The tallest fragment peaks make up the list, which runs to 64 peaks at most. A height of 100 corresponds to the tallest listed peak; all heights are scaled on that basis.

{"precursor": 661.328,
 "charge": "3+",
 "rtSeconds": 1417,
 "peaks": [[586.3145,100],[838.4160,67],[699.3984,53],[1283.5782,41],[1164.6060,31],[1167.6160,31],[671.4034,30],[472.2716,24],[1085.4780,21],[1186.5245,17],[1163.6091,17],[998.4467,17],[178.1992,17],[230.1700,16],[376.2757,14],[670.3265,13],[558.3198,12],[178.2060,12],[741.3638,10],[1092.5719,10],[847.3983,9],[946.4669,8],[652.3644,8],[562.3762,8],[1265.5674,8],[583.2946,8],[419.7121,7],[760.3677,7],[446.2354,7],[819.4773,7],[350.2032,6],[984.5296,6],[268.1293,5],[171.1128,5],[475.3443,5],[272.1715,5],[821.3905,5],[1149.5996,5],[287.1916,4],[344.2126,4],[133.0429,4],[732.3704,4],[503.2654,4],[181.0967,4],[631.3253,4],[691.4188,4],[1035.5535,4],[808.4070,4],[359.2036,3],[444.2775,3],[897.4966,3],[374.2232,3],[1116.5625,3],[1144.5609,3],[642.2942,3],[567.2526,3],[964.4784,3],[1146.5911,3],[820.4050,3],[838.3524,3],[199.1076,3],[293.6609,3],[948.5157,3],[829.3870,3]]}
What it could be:
1) (+229.16)-GGQNLPTSC(+57.02)PASHSSPR, confident
Chemical formula: C78[13C]4H133N26[15N]O28S
Monoisotopic mass: 1980.9639 Da
Bond coverage: 15 of 16
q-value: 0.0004
From protein: Centrosomal protein of 41 kDa (Cep41, Q99NF3)
Organism: Mus musculus
Precursor neutral mass: 1980.962 Da
Peak assignments:
- 272.1715: y2
- 359.2036: y3
- 446.2354: y4
- 583.2946: y5
- 670.3265: y6
- 741.3638: y7
- 838.4160: y8
- 419.7121: y8++
- 998.4467: y9
- 1085.4780: y10
- 1186.5245: y11
- 1283.5782: y12
- 642.2942: y12++
- 287.1916: b1
- 344.2126: b2
- 472.2716: b3
- 586.3145: b4
- 699.3984: b5
- 897.4966: b7
- 984.5296: b8
- 1144.5609: b9
- 820.4050: y8-H2O
- 821.3905: y8-NH3
- 1265.5674: y12-H2O
- 760.3677: b13-NH3++
- 847.3983: b15-NH3++
- 444.2775: a3
- 558.3198: a4
- 671.4034: a5
- 1116.5625: a9
- 171.1128: int PT-CO
- 181.0967: int PT-H2O
- 199.1076: int PT
- 567.2526: int PASHSS
- 133.0429: imm. C(cam)
- 230.1700: cleaved tag
Apparently also in the isolation window: (+229.16)-GSEQESVK(+229.16) (2+, m/z 661.37): b2 374.2232, y1 376.2757, y2 475.3443, b3 503.2654, y3 562.3762, b4 631.3253, y4 691.4188, y5 819.4773, b7 946.4669, y6 948.5157, y7 1035.5535

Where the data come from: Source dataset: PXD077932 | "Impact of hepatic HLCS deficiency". Sample organism: Mus musculus. Sample conditions: run type: fraction series; material: liver; genotype: Hlcs floxed; time: 24 h fasted; tmt mix: eGFP-injected control and iCre-injected Hlcs liver knockout; fraction: 23. Digestion of the proteins employed trypsin. The instrument was Orbitrap Fusion Lumos, and the fragmentation method was HCD.